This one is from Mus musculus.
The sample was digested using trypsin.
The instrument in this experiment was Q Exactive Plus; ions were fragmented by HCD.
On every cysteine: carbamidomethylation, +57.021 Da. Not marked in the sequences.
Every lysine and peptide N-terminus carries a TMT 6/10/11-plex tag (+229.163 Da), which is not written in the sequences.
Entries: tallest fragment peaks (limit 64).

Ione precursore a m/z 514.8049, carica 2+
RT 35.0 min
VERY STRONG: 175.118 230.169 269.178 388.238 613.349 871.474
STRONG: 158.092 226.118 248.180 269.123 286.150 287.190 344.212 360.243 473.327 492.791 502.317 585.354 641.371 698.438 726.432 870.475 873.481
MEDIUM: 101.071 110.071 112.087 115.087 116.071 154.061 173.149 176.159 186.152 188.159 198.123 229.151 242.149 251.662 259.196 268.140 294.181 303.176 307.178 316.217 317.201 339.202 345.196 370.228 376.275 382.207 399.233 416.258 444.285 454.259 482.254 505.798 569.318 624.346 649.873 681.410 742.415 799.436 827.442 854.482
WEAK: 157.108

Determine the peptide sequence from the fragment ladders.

The 2+ precursor ion, m/z 514.8049, has neutral mass 1027.595 Da.

y ladder (C-terminus first), start = water + proton (19.018):
y1 175.118: +156.100 = R
y2 303.176: +128.058 = Q
y3 416.258: +113.082 = L/I
y5 641.371: +225.113 = a gap consistent with P + Q
y6 742.415: +101.044 = T
Last y -> MH+ (whole peptide): 286.19 = G with the terminal +229.16

b fragments, read from the N-terminus, starting with one proton (1.007):
b1 287.190: +286.183 = G with the terminal +229.16
b2 388.238: +101.048 = T
b4 613.349: +225.111 = a gap consistent with P + Q
b5 726.432: +113.083 = L/I
b6 854.482: +128.050 = Q
How far from the last b ion to MH+ minus water? 156.11 = R

That gives GT{225.111}LQR; these steps do not settle the rest. Read L as L or I.

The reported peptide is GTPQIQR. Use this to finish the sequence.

225.111 Da is PQ, whose residues add up to 225.111.
The whole peptide comes to 1027.598 Da, against 1027.595 measured.

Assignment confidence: 95%
Assignments: immonium Q (101.07) | immonium R-17 (112.09) | y1-18 (157.11) | y1-17 (158.09) | y1 (175.12) | tag ion (230.17) | a1 (259.20) | y2-17 (286.15) | b1 (287.19) | y2 (303.18) | int PQI (339.20) | a2 (360.24) | b2-18 (370.23) | b2 (388.24) | y3-17 (399.23) | y3 (416.26) | prec-18(2+) (505.80) | a4 (585.35) | b4 (613.35) | y5-17 (624.35) | y5 (641.37) | a5 (698.44) | b5 (726.43) | y6 (742.42) | b6 (854.48)